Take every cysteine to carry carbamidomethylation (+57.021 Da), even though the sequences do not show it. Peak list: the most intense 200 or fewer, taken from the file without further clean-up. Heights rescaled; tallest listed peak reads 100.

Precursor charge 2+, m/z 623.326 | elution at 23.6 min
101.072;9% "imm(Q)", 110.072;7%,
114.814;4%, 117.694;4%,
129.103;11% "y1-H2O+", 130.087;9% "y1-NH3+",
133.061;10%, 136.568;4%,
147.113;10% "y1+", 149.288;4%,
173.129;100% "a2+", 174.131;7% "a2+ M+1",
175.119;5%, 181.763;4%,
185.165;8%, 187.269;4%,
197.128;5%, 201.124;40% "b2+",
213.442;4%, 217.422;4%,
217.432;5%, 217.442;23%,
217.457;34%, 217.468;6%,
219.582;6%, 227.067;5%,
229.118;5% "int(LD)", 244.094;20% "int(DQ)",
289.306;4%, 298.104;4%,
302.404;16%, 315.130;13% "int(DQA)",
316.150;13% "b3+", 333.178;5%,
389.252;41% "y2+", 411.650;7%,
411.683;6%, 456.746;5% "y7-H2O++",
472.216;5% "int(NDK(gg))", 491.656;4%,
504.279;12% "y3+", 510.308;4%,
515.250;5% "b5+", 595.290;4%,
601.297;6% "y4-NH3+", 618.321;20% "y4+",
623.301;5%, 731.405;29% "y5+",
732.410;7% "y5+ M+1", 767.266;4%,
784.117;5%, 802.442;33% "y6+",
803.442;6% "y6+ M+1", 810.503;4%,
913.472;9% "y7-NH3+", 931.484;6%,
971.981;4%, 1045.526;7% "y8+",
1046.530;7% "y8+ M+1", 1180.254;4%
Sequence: SLDQAINDK(gg)K (almost certain, 99%)
Modified residues: a diglycine remnant of ubiquitin on K9
Chemical formula: C51H88N16O20
Explained intensity: 65%
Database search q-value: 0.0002
Protein's organism: Homo sapiens
Precursor neutral mass: 1244.637 Da
Order taken from the database: S1-L2

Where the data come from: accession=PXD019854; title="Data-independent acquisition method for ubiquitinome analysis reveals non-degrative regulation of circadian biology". Sampled organism(s): Homo sapiens. Sample conditions: strain: U2OS; material: cells; treatment: MG132 (proteasome inhibitor); dose: 10 µM; time: 4 h; medium: DMEM with 10% fetal bovine serum; extract: diGly (K-ε-GG) antibody enrichment; fraction: pool P1. The peptides result from digestion with trypsin. Data were collected with HCD fragmentation on Q Exactive.